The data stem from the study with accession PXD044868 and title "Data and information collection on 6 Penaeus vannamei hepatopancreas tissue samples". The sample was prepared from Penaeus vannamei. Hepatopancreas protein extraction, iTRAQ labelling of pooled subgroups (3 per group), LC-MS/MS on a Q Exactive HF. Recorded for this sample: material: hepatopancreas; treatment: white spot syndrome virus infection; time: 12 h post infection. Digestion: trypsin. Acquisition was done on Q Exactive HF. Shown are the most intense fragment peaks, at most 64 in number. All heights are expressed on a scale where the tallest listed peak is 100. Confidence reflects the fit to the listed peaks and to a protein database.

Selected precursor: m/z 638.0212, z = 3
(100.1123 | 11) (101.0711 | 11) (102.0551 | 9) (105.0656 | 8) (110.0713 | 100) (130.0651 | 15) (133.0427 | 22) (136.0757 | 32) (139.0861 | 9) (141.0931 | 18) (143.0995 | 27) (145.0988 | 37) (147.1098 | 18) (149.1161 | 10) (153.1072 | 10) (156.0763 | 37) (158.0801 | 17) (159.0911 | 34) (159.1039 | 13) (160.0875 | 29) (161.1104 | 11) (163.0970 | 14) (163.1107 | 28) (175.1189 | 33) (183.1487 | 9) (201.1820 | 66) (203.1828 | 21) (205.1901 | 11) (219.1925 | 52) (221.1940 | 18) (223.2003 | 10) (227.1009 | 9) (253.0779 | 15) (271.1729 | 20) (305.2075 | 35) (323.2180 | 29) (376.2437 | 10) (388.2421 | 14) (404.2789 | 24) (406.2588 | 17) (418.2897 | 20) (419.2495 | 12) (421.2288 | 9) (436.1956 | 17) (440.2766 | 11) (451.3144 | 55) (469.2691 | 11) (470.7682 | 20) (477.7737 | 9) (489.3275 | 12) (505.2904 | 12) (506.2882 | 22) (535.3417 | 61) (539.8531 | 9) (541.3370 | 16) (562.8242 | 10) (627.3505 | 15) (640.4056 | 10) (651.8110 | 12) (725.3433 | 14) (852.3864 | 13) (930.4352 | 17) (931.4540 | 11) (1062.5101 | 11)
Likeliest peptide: [iTRAQ8plex]-VHVWNAETGYK[iTRAQ8plex]
Probability: 0.98
Elemental formula: C74[13C]14H134N22[15N]2O23
Monoisotopic mass: 1911.0464 Da
Error: -2.4 ppm
Source protein: Putative WD repeat-containing protein 82 (C7M84_021035, A0A3R7SH97)
Neutral mass: 1911.042 Da
Peak identities:
110.0713,H immonium
451.3144,y1
159.0911,W immonium
136.0757,Y immonium
404.2789,b1
506.2882,b6²⁺
470.7682,b5²⁺
271.1729,b2²⁺
541.3370,b2
640.4056,b3
102.0551,E immonium